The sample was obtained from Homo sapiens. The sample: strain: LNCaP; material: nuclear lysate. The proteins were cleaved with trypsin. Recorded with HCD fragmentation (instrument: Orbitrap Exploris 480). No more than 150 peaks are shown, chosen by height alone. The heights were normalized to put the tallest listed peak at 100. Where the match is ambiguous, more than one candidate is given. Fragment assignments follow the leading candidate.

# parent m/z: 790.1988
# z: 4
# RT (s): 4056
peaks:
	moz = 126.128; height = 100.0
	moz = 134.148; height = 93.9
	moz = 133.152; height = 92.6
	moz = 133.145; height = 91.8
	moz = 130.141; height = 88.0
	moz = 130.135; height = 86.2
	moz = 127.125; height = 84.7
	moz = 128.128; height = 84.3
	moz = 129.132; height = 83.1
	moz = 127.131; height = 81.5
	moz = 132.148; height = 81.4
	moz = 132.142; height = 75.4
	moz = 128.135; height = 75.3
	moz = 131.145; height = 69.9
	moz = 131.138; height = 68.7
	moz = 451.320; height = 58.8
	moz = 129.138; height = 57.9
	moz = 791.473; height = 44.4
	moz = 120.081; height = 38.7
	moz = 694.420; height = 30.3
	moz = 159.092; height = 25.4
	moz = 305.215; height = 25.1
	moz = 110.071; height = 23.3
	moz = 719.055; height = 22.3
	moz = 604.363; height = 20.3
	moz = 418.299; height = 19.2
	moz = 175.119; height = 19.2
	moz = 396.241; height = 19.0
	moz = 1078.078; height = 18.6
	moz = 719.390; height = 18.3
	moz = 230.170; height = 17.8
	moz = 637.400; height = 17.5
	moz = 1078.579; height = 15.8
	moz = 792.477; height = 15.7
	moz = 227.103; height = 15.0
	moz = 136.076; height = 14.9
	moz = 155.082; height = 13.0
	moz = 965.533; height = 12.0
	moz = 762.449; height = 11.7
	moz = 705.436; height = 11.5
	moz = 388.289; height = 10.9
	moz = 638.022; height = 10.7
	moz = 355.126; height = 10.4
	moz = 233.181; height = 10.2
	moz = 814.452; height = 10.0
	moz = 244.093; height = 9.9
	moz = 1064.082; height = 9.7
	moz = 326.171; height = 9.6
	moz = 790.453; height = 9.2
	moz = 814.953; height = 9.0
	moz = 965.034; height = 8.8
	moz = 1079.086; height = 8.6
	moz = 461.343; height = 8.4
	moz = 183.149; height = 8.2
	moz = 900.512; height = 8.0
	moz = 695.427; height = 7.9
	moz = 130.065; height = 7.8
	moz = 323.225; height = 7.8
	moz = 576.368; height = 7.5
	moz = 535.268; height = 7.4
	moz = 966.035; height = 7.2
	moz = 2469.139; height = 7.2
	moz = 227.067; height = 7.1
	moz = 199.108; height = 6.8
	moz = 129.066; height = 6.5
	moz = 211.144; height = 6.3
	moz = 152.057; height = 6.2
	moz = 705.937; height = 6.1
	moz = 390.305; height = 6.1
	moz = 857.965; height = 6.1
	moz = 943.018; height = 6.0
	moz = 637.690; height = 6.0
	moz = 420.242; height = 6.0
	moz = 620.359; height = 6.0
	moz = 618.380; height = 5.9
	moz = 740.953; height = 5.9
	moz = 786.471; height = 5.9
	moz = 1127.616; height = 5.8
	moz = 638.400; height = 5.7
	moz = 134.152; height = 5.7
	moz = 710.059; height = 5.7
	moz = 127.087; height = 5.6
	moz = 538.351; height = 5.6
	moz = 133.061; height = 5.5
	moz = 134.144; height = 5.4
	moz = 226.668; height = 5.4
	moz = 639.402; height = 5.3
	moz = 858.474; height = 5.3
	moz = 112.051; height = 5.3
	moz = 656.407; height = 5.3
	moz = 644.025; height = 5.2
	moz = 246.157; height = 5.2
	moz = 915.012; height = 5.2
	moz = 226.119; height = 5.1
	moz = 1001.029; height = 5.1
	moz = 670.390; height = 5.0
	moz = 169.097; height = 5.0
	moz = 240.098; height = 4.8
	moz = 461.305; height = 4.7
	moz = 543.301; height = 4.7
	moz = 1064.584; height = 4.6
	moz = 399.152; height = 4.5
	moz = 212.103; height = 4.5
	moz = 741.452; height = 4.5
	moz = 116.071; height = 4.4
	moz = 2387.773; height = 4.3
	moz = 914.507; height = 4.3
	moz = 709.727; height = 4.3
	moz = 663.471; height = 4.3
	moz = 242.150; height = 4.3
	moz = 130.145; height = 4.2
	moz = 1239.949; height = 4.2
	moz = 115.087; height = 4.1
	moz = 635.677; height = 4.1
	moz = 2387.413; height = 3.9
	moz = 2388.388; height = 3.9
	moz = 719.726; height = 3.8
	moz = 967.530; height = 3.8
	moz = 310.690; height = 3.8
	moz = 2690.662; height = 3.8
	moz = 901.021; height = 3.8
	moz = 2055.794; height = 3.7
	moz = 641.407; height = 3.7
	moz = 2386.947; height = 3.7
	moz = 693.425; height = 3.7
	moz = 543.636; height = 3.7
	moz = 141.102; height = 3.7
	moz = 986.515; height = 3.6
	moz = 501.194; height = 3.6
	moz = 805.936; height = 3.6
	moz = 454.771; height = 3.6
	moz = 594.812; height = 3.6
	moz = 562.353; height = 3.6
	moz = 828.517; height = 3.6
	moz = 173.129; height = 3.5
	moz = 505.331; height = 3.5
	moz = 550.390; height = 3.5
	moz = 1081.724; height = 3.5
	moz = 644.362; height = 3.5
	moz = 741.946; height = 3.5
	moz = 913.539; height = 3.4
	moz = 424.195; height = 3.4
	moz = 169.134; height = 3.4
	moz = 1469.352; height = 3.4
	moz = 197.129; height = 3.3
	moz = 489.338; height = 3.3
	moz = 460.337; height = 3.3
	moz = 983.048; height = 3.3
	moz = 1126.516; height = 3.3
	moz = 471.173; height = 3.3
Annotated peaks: y1 +K[TMTpro] (451.32), y2 +W (637.40), y3 +G (694.42), y4++ +P (396.24), b1 +[TMTpro]-D (420.24), b2 +D (535.27), b8++ (814.45), b8+++ (543.30), b9++ +S (857.97), b10++ +I (914.51), b11++ +T (965.03), b13++ +PE (1078.08), b13+++ (719.06), b14++ +V (1127.62), y2-NH3++ (310.69), b8-NH3++ (805.94), int(PEV) (326.17), F immonium (120.08), W immonium (159.09), cleaved tag (305.22), reporter ion (126.13), reporter ion (127.13), reporter ion (127.13), reporter ion (128.13), reporter ion (128.14), reporter ion (129.13), reporter ion (129.14), reporter ion (130.14), reporter ion (130.14), reporter ion (130.15), reporter ion (131.14), reporter ion (131.15), reporter ion (132.14), reporter ion (132.15), reporter ion (133.15), reporter ion (133.15), reporter ion (134.14), reporter ion (134.15), reporter ion (134.15), b8+++ 13C (543.64), y2 13C (638.40), y3 13C (695.43), b13+++ 13C (719.39), b13+++ 13C2 (719.73), b8++ 13C (814.95), b9++ 13C (858.47), b10++ 13C (915.01), b11++ 13C (965.53), b11++ 13C2 (966.04), b13++ 13C (1078.58), b13++ 13C2 (1079.09)
Putative IDs:
- [TMTpro]-DDFK[TMTpro]RELDSITPEVLPGWK[TMTpro] (almost certain)
Modifications: a TMTpro tag on the N-terminus, a TMTpro tag on K4 and a TMTpro tag on K19; Mass error: +0.6 ppm; Bonds covered: 12 of 18; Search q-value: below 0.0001; From protein: MICOS complex subunit MIC60 (IMMT, Q16891); Taxon: Homo sapiens; Neutral mass: 3156.766 Da; Residues whose order the peaks leave open: F3-D8, P12-E13